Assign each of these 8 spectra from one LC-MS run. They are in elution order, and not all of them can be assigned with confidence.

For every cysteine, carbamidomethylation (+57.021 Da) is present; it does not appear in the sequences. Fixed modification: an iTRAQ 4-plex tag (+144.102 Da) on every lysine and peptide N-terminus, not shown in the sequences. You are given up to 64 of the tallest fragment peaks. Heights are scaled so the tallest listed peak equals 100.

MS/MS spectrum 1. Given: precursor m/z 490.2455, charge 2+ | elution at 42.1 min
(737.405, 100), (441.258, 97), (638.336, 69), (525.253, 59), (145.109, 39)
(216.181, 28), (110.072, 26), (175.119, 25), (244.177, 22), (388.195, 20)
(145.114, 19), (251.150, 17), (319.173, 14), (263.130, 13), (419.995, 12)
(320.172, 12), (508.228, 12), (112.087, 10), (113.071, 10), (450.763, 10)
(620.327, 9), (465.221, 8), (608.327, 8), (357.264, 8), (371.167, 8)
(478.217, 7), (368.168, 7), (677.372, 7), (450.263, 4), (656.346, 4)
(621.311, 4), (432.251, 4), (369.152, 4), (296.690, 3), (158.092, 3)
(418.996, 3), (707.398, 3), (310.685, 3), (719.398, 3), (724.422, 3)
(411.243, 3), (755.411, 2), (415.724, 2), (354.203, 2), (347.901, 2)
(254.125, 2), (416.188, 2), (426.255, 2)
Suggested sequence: VLHS(ph)GSR
Conf.: secure
Other contenders: -
Matched peaks: 441.26 [precursor-H3PO4 2+]; 638.34 [y6-H3PO4]; 525.25 [y5-H3PO4]; 145.11 [intact tag]; 216.18 [a1]; 110.07 [imm(H)]; 175.12 [y1]; 244.18 [b1]; 388.20 [y4-H3PO4]; 251.15 [LH internal]; 319.17 [y3]; 263.13 [y5-H3PO4 2+]; 112.09 [imm(R-NH3)]; 357.26 [b2]; 158.09 [y1-NH3]; 707.40 [b6-H3PO4]; 310.69 [b5-H3PO4 2+]; 354.20 [b6-H3PO4 2+]

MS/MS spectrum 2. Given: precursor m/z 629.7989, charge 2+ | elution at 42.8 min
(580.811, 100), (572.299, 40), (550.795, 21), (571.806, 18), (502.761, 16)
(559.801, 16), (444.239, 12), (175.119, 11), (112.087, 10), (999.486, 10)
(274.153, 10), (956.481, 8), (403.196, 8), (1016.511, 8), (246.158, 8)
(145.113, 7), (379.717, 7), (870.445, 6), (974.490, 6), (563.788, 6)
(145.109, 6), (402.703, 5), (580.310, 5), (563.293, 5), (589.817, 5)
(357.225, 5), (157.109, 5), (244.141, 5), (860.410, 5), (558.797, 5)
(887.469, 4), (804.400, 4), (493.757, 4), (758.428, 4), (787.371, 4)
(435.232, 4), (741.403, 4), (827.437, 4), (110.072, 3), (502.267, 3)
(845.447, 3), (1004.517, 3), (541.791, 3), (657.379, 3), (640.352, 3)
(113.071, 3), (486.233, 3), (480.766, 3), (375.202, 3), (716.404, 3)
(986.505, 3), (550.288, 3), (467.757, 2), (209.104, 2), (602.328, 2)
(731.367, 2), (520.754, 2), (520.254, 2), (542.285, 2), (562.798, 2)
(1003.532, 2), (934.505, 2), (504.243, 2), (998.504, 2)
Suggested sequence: EETSGRLS(ph)R
Conf.: secure
Other contenders: -
Matched peaks: 580.81 [precursor-H3PO4 2+]; 444.24 [y8-H3PO4 2+]; 175.12 [y1]; 112.09 [imm(R-NH3)]; 274.15 [b1]; 403.20 [b2]; 246.16 [a1]; 379.72 [y7-H3PO4 2+]; 145.11 [intact tag]; 402.70 [b6 2+]; 357.23 [y3-H3PO4]; 157.11 [y1-H2O]; 244.14 [y2-H3PO4]; 887.47 [y8-H3PO4]; 804.40 [b6]; 493.76 [b8-H3PO4 2+]; 758.43 [y7-H3PO4]; 787.37 [b6-NH3]; 657.38 [y6-H3PO4]; 486.23 [b3-H2O]; 375.20 [a2]; 986.51 [b8-H3PO4]; 504.24 [b3]

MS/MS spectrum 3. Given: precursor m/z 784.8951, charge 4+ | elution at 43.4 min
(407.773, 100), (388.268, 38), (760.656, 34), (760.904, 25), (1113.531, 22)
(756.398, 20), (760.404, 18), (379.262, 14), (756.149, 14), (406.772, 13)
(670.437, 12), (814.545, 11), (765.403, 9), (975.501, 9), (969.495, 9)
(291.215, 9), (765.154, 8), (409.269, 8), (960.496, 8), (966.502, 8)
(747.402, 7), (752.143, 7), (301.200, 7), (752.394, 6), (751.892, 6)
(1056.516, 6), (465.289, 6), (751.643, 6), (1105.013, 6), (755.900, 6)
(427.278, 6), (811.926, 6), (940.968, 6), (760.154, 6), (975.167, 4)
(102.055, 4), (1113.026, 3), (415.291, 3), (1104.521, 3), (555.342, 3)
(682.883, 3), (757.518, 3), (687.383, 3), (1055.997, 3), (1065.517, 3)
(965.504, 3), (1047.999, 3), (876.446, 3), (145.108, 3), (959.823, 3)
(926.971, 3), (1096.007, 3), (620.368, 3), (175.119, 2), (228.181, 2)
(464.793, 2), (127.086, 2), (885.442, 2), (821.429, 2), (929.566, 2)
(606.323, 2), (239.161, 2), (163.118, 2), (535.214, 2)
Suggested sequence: RRPPKGEEGS(ph)EEEETENGPKPK
Conf.: probable
Other contenders: -
Matched peaks: 407.77 [y5 2+]; 388.27 [y2]; 760.66 [precursor-H3PO4 4+ isotope]; 760.90 [precursor-H3PO4 4+ 2nd isotope]; 760.40 [precursor-H3PO4 4+]; 379.26 [y4 2+]; 814.55 [y5]; 291.22 [y1]; 747.40 [b11-H3PO4 2+]; 1105.01 [b16 2+]; 427.28 [PKG internal]; 811.93 [b12-H3PO4 2+]; 940.97 [b14-H3PO4 2+]; 102.06 [imm(E)]; 555.34 [b7 2+]; 682.88 [b10-H3PO4 2+]; 757.52 [y4]; 876.45 [b13-H3PO4 2+]; 145.11 [intact tag]; 1096.01 [b16-H2O 2+]; 464.79 [y6 2+]

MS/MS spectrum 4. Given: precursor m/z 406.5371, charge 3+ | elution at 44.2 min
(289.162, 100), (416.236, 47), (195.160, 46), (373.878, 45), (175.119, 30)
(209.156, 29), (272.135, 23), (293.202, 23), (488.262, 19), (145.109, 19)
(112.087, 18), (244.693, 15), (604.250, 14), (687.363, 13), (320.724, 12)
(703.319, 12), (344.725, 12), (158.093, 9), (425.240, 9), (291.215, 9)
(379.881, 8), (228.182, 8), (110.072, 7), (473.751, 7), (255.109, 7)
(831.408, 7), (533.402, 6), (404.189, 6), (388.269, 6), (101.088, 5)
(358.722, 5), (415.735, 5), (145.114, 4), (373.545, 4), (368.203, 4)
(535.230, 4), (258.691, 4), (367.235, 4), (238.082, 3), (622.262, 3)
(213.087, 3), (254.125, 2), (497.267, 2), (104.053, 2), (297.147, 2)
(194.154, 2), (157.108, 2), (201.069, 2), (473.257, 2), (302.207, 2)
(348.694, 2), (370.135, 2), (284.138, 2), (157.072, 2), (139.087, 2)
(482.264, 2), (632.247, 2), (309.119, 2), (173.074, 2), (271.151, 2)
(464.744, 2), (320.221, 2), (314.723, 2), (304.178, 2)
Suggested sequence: KVS(ph)MDNR
Conf.: secure
Other contenders: -
Matched peaks: 289.16 [y2]; 416.24 [b5-H3PO4 2+]; 373.88 [precursor-H3PO4 3+]; 175.12 [y1]; 209.16 [b1 2+]; 272.14 [y2-NH3]; 293.20 [b3-H3PO4 2+]; 145.11 [intact tag]; 112.09 [imm(R-NH3)]; 604.25 [y5-H3PO4]; 703.32 [y6-H3PO4]; 158.09 [y1-NH3]; 404.19 [y3]; 358.72 [b4-H3PO4 2+]; 535.23 [y4]; 258.69 [b2 2+]; 104.05 [imm(M)]; 157.11 [y1-H2O]; 473.26 [b6-H3PO4 2+]; 271.15 [y2-H2O]

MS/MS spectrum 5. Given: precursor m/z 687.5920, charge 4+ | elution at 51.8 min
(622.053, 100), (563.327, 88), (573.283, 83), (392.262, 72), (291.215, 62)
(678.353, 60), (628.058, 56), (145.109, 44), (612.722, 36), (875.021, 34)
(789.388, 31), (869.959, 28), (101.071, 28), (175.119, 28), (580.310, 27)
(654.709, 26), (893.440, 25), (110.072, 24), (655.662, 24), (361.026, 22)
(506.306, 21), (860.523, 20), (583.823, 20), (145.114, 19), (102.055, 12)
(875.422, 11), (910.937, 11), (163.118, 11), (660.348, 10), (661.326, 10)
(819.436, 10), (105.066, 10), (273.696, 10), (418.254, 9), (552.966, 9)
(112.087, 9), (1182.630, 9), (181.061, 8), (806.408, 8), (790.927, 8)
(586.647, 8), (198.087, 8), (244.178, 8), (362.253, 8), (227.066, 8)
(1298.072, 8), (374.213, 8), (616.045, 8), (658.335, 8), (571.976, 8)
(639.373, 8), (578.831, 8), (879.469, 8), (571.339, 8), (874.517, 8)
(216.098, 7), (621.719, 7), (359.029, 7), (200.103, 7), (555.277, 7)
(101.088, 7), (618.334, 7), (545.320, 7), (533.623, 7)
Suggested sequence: VMES(ph)PRKAPGSTSGTSQDGNTK
Conf.: favoured
Other contenders: -
Matched peaks: 563.33 [y4]; 573.28 [b4-H3PO4]; 392.26 [y2]; 291.22 [y1]; 678.35 [y5]; 145.11 [intact tag]; 789.39 [y6-NH3]; 101.07 [imm(Q)]; 893.44 [y7]; 506.31 [y3]; 102.06 [imm(E)]; 660.35 [y5-H2O]; 661.33 [y5-NH3]; 112.09 [imm(R-NH3)]; 806.41 [y6]; 244.18 [b1]; 545.32 [y4-H2O]

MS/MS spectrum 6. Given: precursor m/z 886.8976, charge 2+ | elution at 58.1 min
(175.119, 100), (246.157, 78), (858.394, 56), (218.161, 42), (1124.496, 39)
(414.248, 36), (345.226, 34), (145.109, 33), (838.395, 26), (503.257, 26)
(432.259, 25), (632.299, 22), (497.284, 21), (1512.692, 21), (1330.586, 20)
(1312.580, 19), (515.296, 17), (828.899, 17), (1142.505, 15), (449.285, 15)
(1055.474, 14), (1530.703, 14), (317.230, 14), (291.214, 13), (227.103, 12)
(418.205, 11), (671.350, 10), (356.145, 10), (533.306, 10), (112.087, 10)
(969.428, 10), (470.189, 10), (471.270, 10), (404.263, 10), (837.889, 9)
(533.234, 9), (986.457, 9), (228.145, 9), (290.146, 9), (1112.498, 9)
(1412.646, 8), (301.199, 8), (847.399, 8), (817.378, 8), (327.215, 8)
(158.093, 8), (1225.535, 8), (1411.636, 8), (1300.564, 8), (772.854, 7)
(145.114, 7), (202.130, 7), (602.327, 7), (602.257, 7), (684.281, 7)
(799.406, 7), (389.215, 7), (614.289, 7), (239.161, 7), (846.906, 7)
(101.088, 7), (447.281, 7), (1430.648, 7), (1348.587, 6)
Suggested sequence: TVSTSS(ph)QPEENVDR
Conf.: favoured
Other contenders: TVSTS(ph)SQPEENVDR [outside chance]
The peaks do not settle the modification site.
Matched peaks, taking the likeliest candidate: 175.12 [y1]; 246.16 [b1]; 858.39 [y7]; 218.16 [a1]; 414.25 [b3-H2O]; 345.23 [b2]; 145.11 [intact tag]; 503.26 [y4]; 432.26 [b3]; 632.30 [y5]; 1330.59 [y12-H3PO4]; 515.30 [b4-H2O]; 1142.51 [y10-H3PO4]; 1055.47 [y9-H3PO4]; 317.23 [a2]; 227.10 [PE internal]; 356.15 [PEE internal]; 533.31 [b4]; 112.09 [imm(R-NH3)]; 969.43 [y8-NH3]; 470.19 [PEEN internal]; 404.26 [a3]; 986.46 [y8]; 290.15 [y2]; 327.22 [b2-H2O]; 158.09 [y1-NH3]; 602.33 [b5-H2O]; 684.28 [PEENVD internal]; 389.22 [y3]; 614.29 [y5-H2O]

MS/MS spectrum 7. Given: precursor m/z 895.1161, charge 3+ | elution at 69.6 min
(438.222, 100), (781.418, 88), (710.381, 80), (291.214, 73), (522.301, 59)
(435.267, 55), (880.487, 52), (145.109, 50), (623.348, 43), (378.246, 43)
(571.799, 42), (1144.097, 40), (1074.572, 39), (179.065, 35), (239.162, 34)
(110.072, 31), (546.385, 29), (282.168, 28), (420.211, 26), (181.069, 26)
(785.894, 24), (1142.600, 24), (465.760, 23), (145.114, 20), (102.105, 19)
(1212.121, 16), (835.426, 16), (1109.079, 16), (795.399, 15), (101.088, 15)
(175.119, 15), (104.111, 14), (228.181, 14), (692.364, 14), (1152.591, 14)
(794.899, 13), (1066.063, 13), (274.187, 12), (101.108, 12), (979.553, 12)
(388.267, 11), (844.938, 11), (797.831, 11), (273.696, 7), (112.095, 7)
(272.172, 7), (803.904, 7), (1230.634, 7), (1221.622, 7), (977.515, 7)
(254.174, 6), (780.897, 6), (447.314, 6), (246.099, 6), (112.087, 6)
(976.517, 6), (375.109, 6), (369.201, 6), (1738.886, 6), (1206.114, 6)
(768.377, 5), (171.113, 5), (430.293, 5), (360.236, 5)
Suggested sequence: HSS(ph)PVGRPSVGSASSSVVASTSGSK
Conf.: probable
Other contenders: -
Matched peaks: 438.22 [b3-H3PO4]; 781.42 [y7]; 710.38 [y6]; 291.21 [y1]; 522.30 [y4]; 435.27 [y3]; 880.49 [y8]; 145.11 [intact tag]; 623.35 [y5]; 378.25 [y2]; 1074.57 [y22 2+]; 110.07 [imm(H)]; 282.17 [b1]; 1109.08 [y23-H3PO4 2+]; 692.36 [y6-H2O]; 1152.59 [y24-H3PO4 2+]; 1066.06 [y22-NH3 2+]; 274.19 [y1-NH3]; 979.55 [y9]; 803.90 [b16-H3PO4 2+]; 254.17 [a1]; 112.09 [imm(R-NH3)]; 976.52 [y20 2+]; 369.20 [b2]; 1738.89 [y18]; 171.11 [VA internal]; 360.24 [y2-H2O]

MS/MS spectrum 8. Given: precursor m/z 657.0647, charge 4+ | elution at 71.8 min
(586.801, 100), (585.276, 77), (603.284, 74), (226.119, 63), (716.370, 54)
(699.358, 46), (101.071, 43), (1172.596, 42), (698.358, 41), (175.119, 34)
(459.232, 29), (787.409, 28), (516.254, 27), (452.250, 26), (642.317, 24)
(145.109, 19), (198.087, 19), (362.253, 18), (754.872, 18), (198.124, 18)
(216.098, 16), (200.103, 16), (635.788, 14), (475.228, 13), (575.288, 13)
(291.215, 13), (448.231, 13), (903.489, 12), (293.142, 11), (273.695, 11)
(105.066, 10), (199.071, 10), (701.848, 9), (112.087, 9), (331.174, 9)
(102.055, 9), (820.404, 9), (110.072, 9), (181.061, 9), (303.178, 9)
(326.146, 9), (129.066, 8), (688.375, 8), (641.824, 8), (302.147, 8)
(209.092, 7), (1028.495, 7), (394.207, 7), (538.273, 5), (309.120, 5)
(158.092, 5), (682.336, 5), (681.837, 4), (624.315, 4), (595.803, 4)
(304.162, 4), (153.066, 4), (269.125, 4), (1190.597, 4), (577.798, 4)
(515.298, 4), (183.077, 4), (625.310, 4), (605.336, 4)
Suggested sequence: GEQGSLAQSQPQPGDKNS(ph)WSR
Conf.: probable
Other contenders: -
Matched peaks: 586.80 [y9-H3PO4 2+]; 585.28 [b5-H2O]; 603.28 [b5]; 226.12 [QP internal]; 716.37 [b6]; 699.36 [y11-H3PO4 2+]; 101.07 [imm(Q)]; 1172.60 [y9-H3PO4]; 698.36 [b6-H2O]; 175.12 [y1]; 459.23 [b3]; 787.41 [b7]; 516.25 [b4]; 452.25 [y6-H3PO4 2+]; 145.11 [intact tag]; 198.09 [QS-H2O internal]; 198.12 [QP-CO internal]; 216.10 [QS internal]; 200.10 [AQ internal]; 635.79 [y9 2+]; 575.29 [a5]; 448.23 [y3]; 903.49 [y6-H3PO4]; 112.09 [imm(R-NH3)]; 331.17 [b2]; 102.06 [imm(E)]; 303.18 [a2]; 688.38 [a6]; 538.27 [y8-H3PO4 2+]; 158.09 [y1-NH3]

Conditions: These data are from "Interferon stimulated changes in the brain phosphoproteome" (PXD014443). Taxon: Mus musculus. Sample details: material: primary astrocytes; extract: singly phosphorylated peptides; fraction: 2. Enzyme: trypsin. The instrument used was Q Exactive.